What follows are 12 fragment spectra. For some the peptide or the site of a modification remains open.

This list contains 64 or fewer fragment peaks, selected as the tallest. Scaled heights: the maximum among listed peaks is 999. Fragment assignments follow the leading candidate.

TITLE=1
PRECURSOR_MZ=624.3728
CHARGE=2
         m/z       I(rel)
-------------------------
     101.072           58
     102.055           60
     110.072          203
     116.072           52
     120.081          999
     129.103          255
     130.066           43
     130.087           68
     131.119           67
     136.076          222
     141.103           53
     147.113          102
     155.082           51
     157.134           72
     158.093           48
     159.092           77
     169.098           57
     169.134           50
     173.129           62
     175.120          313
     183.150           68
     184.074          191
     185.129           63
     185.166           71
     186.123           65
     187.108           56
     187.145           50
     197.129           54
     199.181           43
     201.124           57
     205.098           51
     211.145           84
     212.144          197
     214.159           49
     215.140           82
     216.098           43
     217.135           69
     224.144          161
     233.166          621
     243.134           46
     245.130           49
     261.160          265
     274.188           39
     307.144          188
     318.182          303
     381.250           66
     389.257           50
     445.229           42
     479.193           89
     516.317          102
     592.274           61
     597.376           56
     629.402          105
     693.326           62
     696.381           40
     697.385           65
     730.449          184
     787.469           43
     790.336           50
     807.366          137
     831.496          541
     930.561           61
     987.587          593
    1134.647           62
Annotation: no ion series assigned
Ranked matches: not identified

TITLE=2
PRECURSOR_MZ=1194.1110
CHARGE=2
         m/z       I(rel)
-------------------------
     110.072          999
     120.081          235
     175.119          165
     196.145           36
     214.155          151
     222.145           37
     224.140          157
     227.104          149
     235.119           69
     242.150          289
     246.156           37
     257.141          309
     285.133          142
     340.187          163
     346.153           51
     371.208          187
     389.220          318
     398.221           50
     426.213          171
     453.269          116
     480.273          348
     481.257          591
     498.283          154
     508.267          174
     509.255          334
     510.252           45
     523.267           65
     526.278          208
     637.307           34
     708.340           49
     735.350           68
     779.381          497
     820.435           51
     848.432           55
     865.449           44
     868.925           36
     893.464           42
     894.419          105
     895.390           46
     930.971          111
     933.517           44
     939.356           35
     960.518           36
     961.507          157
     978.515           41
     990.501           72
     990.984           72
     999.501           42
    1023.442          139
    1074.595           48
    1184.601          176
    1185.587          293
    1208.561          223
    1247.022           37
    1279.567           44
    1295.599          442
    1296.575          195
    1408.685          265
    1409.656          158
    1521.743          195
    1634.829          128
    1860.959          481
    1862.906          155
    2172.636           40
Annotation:
m/z 175.12: y1+ +R
m/z 246.16: y2+ +A
m/z 523.27: y4+ +NY
m/z 637.31: y5+ +N
m/z 708.34: y6+ +A
m/z 779.38: y7+ +A
m/z 894.42: y8+ +D
m/z 1023.44: y9+ +E
m/z 1208.56: y11+ +GK
m/z 1295.60: y12+ +S
m/z 1408.69: y13+ +I
m/z 1521.74: y14+ +L
m/z 1634.83: y15+ +L
m/z 1860.96: y17+ +PE
m/z 930.97: y17++
m/z 999.50: y18++ +H
m/z 242.15: b2+ +QL
m/z 389.22: b3+ +F
m/z 526.28: b4+ +H
m/z 865.45: b7+ +PEL
m/z 990.50: y18-H2O++
m/z 990.98: y18-NH3++
m/z 224.14: b2-H2O+
m/z 371.21: b3-H2O+
m/z 508.27: b4-H2O+
m/z 509.26: b4-NH3+
m/z 735.35: b6-NH3+
m/z 848.43: b7-NH3+
m/z 960.52: b8-H2O+
m/z 961.51: b8-NH3+
m/z 1074.60: b9-NH3+
m/z 214.16: a2+
m/z 498.28: a4+
m/z 1184.60: precursor-H2O++
m/z 227.10: int. PE
m/z 235.12: int. HP
m/z 257.14: int. FH-CO
m/z 285.13: int. FH
m/z 340.19: int. PEL
m/z 398.22: int. LFH
m/z 453.27: int. PELL
m/z 110.07: immonium H
m/z 120.08: immonium F
Ranked matches:
#1 QLFHPELLISGKEDAANNYAR at M+1 [secure]
Molecular formula: C106H164N30O33; Monoisotopic mass: 2385.2077 Da; Bond coverage: 16 of 20

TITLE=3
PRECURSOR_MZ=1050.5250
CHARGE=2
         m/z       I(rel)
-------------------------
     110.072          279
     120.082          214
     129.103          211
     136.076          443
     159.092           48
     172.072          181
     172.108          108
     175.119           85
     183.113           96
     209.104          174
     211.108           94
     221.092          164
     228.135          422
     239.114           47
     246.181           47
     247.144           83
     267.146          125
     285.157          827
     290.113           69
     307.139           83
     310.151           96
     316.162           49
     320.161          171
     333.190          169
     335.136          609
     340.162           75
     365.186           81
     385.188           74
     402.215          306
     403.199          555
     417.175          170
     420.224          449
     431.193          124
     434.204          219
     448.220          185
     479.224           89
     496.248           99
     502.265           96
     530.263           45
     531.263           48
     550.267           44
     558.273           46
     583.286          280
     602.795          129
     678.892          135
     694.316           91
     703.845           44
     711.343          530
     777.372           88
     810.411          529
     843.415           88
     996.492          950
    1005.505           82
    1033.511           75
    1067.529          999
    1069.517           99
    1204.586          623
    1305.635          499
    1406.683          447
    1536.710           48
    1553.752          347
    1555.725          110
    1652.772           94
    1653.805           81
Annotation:
m/z 333.19: y3+ +GSR(+14.02)
m/z 496.25: y4+ +Y
m/z 583.29: y5+ +S
m/z 711.34: y6+ +Q
m/z 810.41: y7+ +V
m/z 996.49: y8+ +W
m/z 1067.53: y9+ +A
m/z 1204.59: y10+ +H
m/z 602.80: y10++
m/z 1305.64: y11+ +T
m/z 1406.68: y12+ +T
m/z 703.85: y12++
m/z 1553.75: y13+ +F
m/z 777.37: y13++
m/z 228.14: b2+ +LN
m/z 285.16: b3+ +G
m/z 448.22: b4+ +Y
m/z 1033.51: b9+
m/z 172.11: y1-NH3+
m/z 316.16: y3-NH3+
m/z 479.22: y4-NH3+
m/z 694.32: y6-NH3+
m/z 211.11: b2-NH3+
m/z 267.15: b3-H2O+
m/z 431.19: b4-NH3+
m/z 530.26: b5-NH3+
m/z 420.22: a4+
m/z 172.07: int. NG
m/z 209.10: int. HA
m/z 221.09: int. GY
m/z 239.11: int. TH
m/z 247.14: int. VF
m/z 310.15: int. THA
m/z 320.16: int. GYV
m/z 335.14: int. NGY
m/z 340.16: int. TTH
m/z 434.20: int. NGYV
m/z 110.07: immonium H
m/z 120.08: immonium F
m/z 136.08: immonium Y
m/z 159.09: immonium W
Ranked matches:
#1 LNGYVFTTHAWVQSYGSR(+14.02) [favoured]

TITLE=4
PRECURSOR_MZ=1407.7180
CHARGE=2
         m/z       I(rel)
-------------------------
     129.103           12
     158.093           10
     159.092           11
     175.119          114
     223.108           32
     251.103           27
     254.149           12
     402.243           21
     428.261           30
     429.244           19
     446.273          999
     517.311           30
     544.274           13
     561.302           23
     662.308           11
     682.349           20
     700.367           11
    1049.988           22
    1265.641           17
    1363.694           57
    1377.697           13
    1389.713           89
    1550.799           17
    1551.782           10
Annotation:
m/z 446.27: y3+ +WIK
m/z 517.31: y4+ +A
m/z 1550.80: y14+
m/z 1363.69: y25++
m/z 251.10: b2+ +SY
m/z 1049.99: b20++
m/z 129.10: y1-H2O+
m/z 428.26: y3-H2O+
m/z 429.24: y3-NH3+
m/z 662.31: b7-H2O+
m/z 223.11: a2+
m/z 159.09: immonium W
Ranked matches:
#1 SYVSSGVINLDKPSNPSSHEVVAWIK at M+1 [outside chance]
#2 SYVSSGVIN(+0.98)LDKPSNPSSHEVVAWIK [outside chance]
#3 SYVSSGVINLDKPSN(+0.98)PSSHEVVAWIK [outside chance]

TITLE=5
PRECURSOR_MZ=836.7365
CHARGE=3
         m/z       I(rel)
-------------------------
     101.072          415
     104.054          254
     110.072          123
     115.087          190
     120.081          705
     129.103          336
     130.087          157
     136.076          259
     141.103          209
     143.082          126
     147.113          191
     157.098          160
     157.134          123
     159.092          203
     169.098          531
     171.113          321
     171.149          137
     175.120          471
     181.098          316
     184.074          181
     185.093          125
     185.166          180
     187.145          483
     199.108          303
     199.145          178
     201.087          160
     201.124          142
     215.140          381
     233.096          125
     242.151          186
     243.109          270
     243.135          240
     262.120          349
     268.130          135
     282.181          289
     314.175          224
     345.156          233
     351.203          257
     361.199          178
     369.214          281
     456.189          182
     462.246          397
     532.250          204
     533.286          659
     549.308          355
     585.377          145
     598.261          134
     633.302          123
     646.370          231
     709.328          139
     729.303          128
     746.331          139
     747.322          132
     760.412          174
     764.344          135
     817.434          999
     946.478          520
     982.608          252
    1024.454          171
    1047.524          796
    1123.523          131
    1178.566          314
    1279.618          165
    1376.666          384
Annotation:
m/z 175.12: y1+ +R
m/z 361.20: y2+ +W
m/z 462.25: y3+ +T
m/z 533.29: y4+ +A
m/z 646.37: y5+ +I
m/z 760.41: y6+ +N
m/z 817.43: y7+ +G
m/z 946.48: y8+ +E
m/z 1047.52: y9+ +T
m/z 1178.57: y10+ +M
m/z 1279.62: y11+ +T
m/z 1376.67: y12+ +P
m/z 143.08: b2+ +AA
m/z 532.25: b5+ +QNF
m/z 633.30: b6+ +T
m/z 764.34: b7+ +M
m/z 746.33: b7-H2O+
m/z 747.32: b7-NH3+
m/z 115.09: a2+
m/z 141.10: int. PA-CO
m/z 157.10: int. SP-CO
m/z 169.10: int. PA
m/z 171.11: int. PT-CO
m/z 181.10: int. PT-H2O
m/z 185.09: int. SP
m/z 199.11: int. PT
m/z 201.12: int. LS
m/z 233.10: int. TM
m/z 243.11: int. QN
m/z 262.12: int. NF
m/z 282.18: int. PAL
m/z 369.21: int. PALS
m/z 101.07: immonium Q
m/z 104.05: immonium M
m/z 120.08: immonium F
m/z 159.09: immonium W
Ranked matches:
#1 AAQNFTMPALSPTMTEGNIATWR [secure]
Molecular formula: C109H170N30O34S2; Monoisotopic mass: 2507.1937 Da; Precursor mass error: -2.4 ppm; Bond coverage: 16 of 22

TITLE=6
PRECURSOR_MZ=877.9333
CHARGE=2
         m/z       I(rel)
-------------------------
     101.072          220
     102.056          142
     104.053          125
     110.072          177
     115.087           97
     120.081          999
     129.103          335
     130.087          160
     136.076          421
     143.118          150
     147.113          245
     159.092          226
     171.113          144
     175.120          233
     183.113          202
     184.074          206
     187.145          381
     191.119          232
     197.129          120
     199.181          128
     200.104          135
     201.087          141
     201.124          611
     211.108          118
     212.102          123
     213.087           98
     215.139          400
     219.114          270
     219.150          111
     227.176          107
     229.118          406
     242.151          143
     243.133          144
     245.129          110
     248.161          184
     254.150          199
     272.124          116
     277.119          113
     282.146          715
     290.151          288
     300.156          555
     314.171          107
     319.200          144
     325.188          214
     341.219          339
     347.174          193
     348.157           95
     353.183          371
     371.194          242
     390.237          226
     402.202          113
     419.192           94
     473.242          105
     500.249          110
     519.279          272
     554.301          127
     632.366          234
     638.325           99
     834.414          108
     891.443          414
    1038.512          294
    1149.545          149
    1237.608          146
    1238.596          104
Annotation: no ion series assigned
Ranked matches: unknown

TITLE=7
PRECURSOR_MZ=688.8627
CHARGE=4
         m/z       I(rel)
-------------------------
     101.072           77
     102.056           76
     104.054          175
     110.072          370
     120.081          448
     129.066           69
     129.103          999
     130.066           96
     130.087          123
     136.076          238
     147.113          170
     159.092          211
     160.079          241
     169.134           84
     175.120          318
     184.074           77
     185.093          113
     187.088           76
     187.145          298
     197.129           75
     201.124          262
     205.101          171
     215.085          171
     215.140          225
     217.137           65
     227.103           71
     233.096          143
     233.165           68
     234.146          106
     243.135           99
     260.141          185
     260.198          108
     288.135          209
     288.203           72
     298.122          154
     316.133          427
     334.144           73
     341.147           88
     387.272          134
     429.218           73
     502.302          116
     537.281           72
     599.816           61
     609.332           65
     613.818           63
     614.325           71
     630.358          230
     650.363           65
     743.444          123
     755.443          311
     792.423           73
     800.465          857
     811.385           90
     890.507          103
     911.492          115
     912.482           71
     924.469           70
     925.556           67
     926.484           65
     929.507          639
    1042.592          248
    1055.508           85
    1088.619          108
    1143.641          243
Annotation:
m/z 147.11: y1+ +K
m/z 234.15: y2+ +S
m/z 811.39: y7+
m/z 924.47: y8+ +L
m/z 1055.51: y9+ +M
m/z 129.10: y1-H2O+
m/z 130.09: y1-NH3+
m/z 792.42: b7-H2O+
m/z 201.12: a2+
m/z 101.07: immonium Q
m/z 102.06: immonium E
m/z 104.05: immonium M
m/z 110.07: immonium H
m/z 120.08: immonium F
Ranked matches:
#1 DLKPENILLHQSGHIMLSDFDLSK at M+2 [probable]
Molecular formula: C122H196N32O38S; Monoisotopic mass: 2749.4109 Da; Bond coverage: 5 of 23

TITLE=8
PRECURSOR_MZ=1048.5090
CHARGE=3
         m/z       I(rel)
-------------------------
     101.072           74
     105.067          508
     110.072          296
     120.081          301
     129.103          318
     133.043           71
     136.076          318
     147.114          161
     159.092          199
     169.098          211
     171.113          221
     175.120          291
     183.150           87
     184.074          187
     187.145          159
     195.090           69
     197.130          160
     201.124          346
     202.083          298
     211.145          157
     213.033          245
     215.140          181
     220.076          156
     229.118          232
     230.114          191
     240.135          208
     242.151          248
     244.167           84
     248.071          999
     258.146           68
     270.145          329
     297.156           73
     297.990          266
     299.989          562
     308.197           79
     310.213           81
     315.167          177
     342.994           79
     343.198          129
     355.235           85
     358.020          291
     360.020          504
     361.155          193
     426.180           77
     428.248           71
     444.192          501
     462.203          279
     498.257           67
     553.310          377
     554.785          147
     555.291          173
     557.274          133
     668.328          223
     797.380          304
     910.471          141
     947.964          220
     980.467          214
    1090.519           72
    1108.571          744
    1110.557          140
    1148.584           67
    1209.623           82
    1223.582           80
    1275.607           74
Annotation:
m/z 147.11: y1+ +K
m/z 553.31: y4+ +SYR
m/z 668.33: y5+ +D
m/z 797.38: y6+ +E
m/z 910.47: y7+ +I
m/z 1108.57: y9+ +PT
m/z 554.79: y9++
m/z 1223.58: y10+ +D
m/z 248.07: b2+ +SC(+57.02)
m/z 361.16: b3+ +L
m/z 462.20: b4+ +T
m/z 129.10: y1-H2O+
m/z 1275.61: y21-NH3++
m/z 444.19: b4-H2O+
m/z 557.27: b5-H2O+
m/z 220.08: a2+
m/z 343.20: int. TIQ
m/z 355.24: int. IQL
m/z 101.07: immonium Q
m/z 110.07: immonium H
m/z 120.08: immonium F
m/z 133.04: immonium C(cam)
m/z 136.08: immonium Y
m/z 555.29: y9++ isotope
Ranked matches:
#1 SC(+57.02)LTIQLIQGHFLDEYDPTIEDSYRK at M+2 [favoured]
#2 SC(+57.02)LTIQLIQ(+0.98)GHFLDEYDPTIEDSYRK at M+1 [outside chance]
#3 SC(+57.02)LTIQ(+0.98)LIQGHFLDEYDPTIEDSYRK at M+1 [outside chance]
A deamidated peptide is hard to tell from a heavier isotope of the unmodified one.

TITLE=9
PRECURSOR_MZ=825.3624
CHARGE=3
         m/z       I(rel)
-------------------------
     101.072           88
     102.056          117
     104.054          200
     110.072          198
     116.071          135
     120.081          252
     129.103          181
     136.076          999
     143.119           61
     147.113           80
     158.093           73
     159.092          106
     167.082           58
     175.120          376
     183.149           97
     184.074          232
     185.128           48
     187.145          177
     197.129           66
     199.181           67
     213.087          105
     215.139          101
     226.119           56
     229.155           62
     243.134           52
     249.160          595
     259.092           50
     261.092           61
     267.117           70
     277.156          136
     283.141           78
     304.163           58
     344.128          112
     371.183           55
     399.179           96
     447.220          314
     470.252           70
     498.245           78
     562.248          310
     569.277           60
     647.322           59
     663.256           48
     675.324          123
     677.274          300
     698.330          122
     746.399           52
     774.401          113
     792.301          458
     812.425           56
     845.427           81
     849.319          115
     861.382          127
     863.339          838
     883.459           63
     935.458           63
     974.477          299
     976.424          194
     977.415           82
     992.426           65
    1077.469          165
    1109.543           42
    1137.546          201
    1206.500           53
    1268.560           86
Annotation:
m/z 175.12: y1+ +R
m/z 304.16: y2+ +E
m/z 447.22: y3+ +E(+14.02)
m/z 562.25: y4+ +D
m/z 677.27: y5+ +D
m/z 792.30: y6+ +D
m/z 863.34: y7+ +A
m/z 976.42: y8+ +L
m/z 1077.47: y9+ +T
m/z 1206.50: y10+ +E
m/z 277.16: b2+ +YI
m/z 675.32: b6+
m/z 774.40: b7+ +V
m/z 845.43: b8+ +A
m/z 974.48: b9+ +E
m/z 1137.55: b10+ +Y
m/z 569.28: b10++
m/z 1268.56: b11+ +M
m/z 158.09: y1-NH3+
m/z 249.16: a2+
m/z 746.40: a7+
m/z 1109.54: a10+
m/z 185.13: int. LA
m/z 187.15: int. TL-CO
m/z 197.13: int. TL-H2O
m/z 215.14: int. TL
m/z 259.09: int. DE(+14.02)
m/z 261.09: int. ME
m/z 399.18: int. FGGH
m/z 102.06: immonium E
m/z 104.05: immonium M
m/z 110.07: immonium H
m/z 120.08: immonium F
m/z 136.08: immonium Y
Ranked matches:
#1 YIFGGHVAEYMETLADDDE(+14.02)ER [favoured]
#2 YIFGGHVAEYMETLADDDEE(+14.02)R [outside chance]
Too few site-determining ions to place the modification firmly.

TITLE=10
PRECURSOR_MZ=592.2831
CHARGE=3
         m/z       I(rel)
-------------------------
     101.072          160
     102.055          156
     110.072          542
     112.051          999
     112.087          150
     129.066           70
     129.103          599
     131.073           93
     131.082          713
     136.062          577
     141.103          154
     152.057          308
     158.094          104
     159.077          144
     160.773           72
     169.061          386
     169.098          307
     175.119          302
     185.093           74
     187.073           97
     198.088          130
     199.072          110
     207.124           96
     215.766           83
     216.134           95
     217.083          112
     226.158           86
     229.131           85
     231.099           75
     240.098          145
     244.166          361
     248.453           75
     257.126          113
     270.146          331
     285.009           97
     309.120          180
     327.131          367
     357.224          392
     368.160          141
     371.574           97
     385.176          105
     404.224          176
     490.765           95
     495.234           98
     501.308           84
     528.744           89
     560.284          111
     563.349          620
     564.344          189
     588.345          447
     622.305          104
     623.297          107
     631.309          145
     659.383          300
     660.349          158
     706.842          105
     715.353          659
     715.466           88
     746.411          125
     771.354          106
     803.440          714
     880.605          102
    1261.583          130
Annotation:
m/z 244.17: y2+ +PK
m/z 501.31: y4+ +TR
m/z 588.35: y5+ +S
m/z 659.38: y6+ +A
m/z 746.41: y7+ +S
m/z 803.44: y8+ +G
m/z 631.31: y12++
m/z 715.35: y14++ +PA
m/z 187.07: b2+ +EG
m/z 129.10: y1-H2O+
m/z 622.31: y12-H2O++
m/z 706.84: y14-NH3++
m/z 169.06: b2-H2O+
m/z 327.13: b4-H2O+
m/z 102.06: a1+
m/z 159.08: a2+
m/z 270.15: int. TPA
m/z 101.07: immonium Q
m/z 112.09: immonium R-NH3
Ranked matches:
#1 EGGTPATDNQGSASTRPK at M+1 [probable]
Molecular formula: C70H116N24O30; Monoisotopic mass: 1772.8289 Da; Bond coverage: 9 of 17

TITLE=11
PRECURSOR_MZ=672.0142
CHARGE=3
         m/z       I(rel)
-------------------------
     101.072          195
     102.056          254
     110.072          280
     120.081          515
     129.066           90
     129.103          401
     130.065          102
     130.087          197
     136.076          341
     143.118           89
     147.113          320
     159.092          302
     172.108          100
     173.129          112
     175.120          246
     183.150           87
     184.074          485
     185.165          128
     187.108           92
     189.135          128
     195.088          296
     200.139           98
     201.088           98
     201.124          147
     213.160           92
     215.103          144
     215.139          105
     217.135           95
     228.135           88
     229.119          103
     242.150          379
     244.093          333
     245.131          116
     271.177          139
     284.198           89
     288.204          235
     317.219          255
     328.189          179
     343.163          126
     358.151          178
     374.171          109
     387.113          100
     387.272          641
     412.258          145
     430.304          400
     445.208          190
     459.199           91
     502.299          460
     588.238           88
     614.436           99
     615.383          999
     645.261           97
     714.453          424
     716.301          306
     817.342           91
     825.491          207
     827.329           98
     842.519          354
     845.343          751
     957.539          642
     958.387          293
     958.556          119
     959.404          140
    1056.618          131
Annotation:
m/z 189.14: y1+ +R(+14.02)
m/z 288.20: y2+ +V
m/z 387.27: y3+ +V
m/z 502.30: y4+ +D
m/z 615.38: y5+ +L
m/z 714.45: y6+ +V
m/z 842.52: y7+ +Q
m/z 957.54: y8+ +D
m/z 195.09: b2+ +GH
m/z 358.15: b3+ +Y
m/z 459.20: b4+ +T
m/z 588.24: b5+ +E
m/z 645.26: b6+ +G
m/z 716.30: b7+ +A
m/z 845.34: b8+ +E
m/z 172.11: y1-NH3+
m/z 271.18: y2-NH3+
m/z 825.49: y7-NH3+
m/z 827.33: b8-H2O+
m/z 129.07: int. GA
m/z 185.17: int. LV-CO
m/z 187.11: int. VD-CO
m/z 200.14: int. QV-CO
m/z 201.09: int. AE
m/z 201.12: int. LD-CO
m/z 213.16: int. LV
m/z 215.10: int. VD
m/z 228.14: int. QV
m/z 229.12: int. LD
m/z 244.09: int. DQ
m/z 328.19: int. LVD
m/z 343.16: int. VDQ
m/z 101.07: immonium Q
m/z 102.06: immonium E
m/z 110.07: immonium H
m/z 136.08: immonium Y
Ranked matches:
#1 GHYTEGAELVDQVLDVVR(+14.02) [probable]
Molecular formula: C88H140N24O30; Monoisotopic mass: 2013.0167 Da; Precursor mass error: +2.0 ppm; Bond coverage: 15 of 17

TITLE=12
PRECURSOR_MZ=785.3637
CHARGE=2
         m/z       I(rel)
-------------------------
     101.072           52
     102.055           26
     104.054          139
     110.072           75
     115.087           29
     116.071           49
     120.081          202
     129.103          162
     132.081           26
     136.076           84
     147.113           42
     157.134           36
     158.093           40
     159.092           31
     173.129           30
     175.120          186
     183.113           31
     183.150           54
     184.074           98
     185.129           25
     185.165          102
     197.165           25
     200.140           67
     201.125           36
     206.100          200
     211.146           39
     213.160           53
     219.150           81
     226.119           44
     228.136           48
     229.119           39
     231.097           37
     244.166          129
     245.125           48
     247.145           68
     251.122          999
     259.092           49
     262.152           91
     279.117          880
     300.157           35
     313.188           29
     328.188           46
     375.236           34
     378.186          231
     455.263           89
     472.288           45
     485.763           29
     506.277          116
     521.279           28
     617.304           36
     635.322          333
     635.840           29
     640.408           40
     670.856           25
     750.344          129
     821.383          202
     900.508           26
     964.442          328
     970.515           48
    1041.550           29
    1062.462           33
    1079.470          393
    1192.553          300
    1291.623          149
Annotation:
m/z 175.12: y1+ +R
m/z 262.15: y2+ +S
m/z 375.24: y3+ +L
m/z 506.28: y4+ +M
m/z 635.32: y5+ +E
m/z 750.34: y6+ +D
m/z 821.38: y7+ +A
m/z 964.44: y8+ +E(+14.02)
m/z 1079.47: y9+ +D
m/z 1192.55: y10+ +L
m/z 1291.62: y11+ +V
m/z 279.12: b2+ +MF
m/z 378.19: b3+ +V
m/z 158.09: y1-NH3+
m/z 245.13: y2-NH3+
m/z 617.30: y5-H2O+
m/z 251.12: a2+
m/z 173.13: int. LS-CO
m/z 183.11: int. LS-H2O
m/z 185.17: int. VL-CO
m/z 201.13: int. LS
m/z 213.16: int. VL
m/z 219.15: int. FV-CO
m/z 229.12: int. LD
m/z 231.10: int. DE(+14.02)-CO
m/z 247.15: int. FV
m/z 259.09: int. DE(+14.02)
m/z 328.19: int. VLD
m/z 102.06: immonium E
m/z 104.05: immonium M
m/z 120.08: immonium F
Ranked matches:
#1 MFVLDE(+14.02)ADEMLSR [probable]
Molecular formula: C67H108N16O23S2; Monoisotopic mass: 1568.7215 Da; Precursor mass error: -5.5 ppm; Bond coverage: 11 of 12

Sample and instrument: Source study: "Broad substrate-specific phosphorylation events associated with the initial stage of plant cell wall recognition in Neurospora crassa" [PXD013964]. This sample is of Neurospora crassa origin. Recorded for this sample: strain: FGSC 2489; genotype: wild type; medium: Vogel's salts, pre-grown on 2% sucrose; treatment: cellobiose; dose: 0.5%; time: 2 minute. Digestion of the proteins employed trypsin. The data come from Q Exactive.